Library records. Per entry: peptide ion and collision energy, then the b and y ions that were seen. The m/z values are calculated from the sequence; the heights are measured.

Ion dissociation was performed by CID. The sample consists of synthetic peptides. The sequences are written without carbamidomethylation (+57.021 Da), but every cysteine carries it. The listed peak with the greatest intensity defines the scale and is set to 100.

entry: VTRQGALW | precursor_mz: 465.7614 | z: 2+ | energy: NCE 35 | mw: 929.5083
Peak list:
726.426   100 b7, 205.097   38 y1, 613.342   25 b6, 318.181   19 y2, 730.399   9 y6, 357.224   6 b3, 363.716   4 b7²⁺, 574.298   4 y5, 542.305   3 b5, 831.447   3 y7
201.123   2 b2, 416.227   2 y7²⁺, 485.283   2 b4

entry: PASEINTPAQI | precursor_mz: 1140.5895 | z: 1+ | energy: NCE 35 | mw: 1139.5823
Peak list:
1009.495   100 b10, 713.346   88 b7, 428.250   35 y4, 612.299   22 b6, 881.436   22 b9, 529.298   18 y5, 643.341   18 y6, 498.256   16 b5, 756.425   12 y7, 972.500   12 y9
385.172   8 b4, 885.468   6 y8, 810.399   4 b8, 1043.537   2 y10

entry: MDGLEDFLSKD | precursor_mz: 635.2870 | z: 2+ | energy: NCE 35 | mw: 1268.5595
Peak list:
609.324   100 y5, 661.250   54 b6, 349.172   26 y3, 921.402   22 b8, 808.318   13 b7, 262.140   11 y2, 1008.434   11 b9, 462.256   9 y4, 724.351   8 y6, 546.223   4 b5

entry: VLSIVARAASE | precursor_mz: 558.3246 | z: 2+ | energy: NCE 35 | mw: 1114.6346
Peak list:
881.557   100 b9, 903.489   44 y9, 235.092   43 y2, 703.373   36 y7, 604.305   32 y6, 484.798   25 b10²⁺, 968.589   24 b10, 739.482   16 b7, 533.268   15 y5, 512.344   12 b5
810.520   11 b8, 213.160   10 b2, 452.248   10 y9²⁺, 377.167   7 y4, 413.276   7 b4, 441.282   7 b9²⁺, 816.457   7 y8, 300.192   6 b3, 583.381   6 b6, 306.130   3 y3
508.790   3 y10²⁺, 370.245   2 b7²⁺, 405.763   2 b8²⁺, 1016.573   1 y10

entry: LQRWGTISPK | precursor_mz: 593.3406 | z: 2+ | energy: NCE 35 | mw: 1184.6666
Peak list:
584.330   100 b4, 942.516   86 b8, 244.166   39 y2, 855.484   36 b7, 331.198   23 y3, 788.430   14 y7, 742.399   12 b6, 398.251   11 b3, 536.799   8 y9²⁺, 1039.568   8 b9
520.288   7 b9²⁺, 944.531   7 y8, 545.329   6 y5, 472.769   5 y8²⁺, 602.351   5 y6, 444.282   4 y4, 471.761   4 b8²⁺, 641.352   4 b5, 242.150   3 b2, 301.679   2 y6²⁺
371.703   1 b6²⁺, 428.245   1 b7²⁺

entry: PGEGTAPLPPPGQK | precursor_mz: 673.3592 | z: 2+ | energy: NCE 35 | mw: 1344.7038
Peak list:
833.488   100 y8, 623.351   91 y6, 723.367   35 b8, 624.833   27 y13²⁺, 513.230   21 b6, 904.525   21 y9, 341.146   10 b4, 526.298   10 y5, 284.124   8 b3, 1062.594   8 y11
429.246   7 y4, 820.420   5 b9, 442.193   4 b5, 917.473   4 b10, 1005.573   4 y10, 1199.605   4 b13, 736.435   3 y7, 1071.547   2 b12, 1191.637   2 y12, 332.193   1 y3
610.283   1 b7, 1014.525   1 b11, 1248.658   1 y13

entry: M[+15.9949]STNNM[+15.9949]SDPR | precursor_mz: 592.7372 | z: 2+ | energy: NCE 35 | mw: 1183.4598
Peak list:
272.172   100 y2, 913.303   93 b8, 849.352   12 y7, 474.231   6 y4, 735.309   6 y6, 950.400   6 y8, 564.208   5 b5, 235.075   4 b2, 475.703   4 y8²⁺, 621.266   4 y5
711.244   4 b6, 1037.432   4 y9, 387.199   3 y3, 450.165   3 b4, 175.119   2 y1, 336.122   2 b3, 519.219   2 y9²⁺

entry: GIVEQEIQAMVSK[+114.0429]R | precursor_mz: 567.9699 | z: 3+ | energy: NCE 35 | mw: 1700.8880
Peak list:
766.398   100 y12²⁺, 716.864   49 y11²⁺, 652.343   18 y10²⁺, 504.289   6 y3, 603.357   5 y4, 523.792   4 y8²⁺, 588.314   4 y9²⁺, 270.181   3 b3, 467.250   3 y7²⁺, 171.113   2 b2
367.703   2 y5²⁺, 399.224   2 b4, 403.221   2 y6²⁺, 734.398   2 y5, 805.435   2 y6, 968.505   2 b9, 417.257   1 y2, 527.282   1 b5, 656.325   1 b6, 769.409   1 b7
897.468   1 b8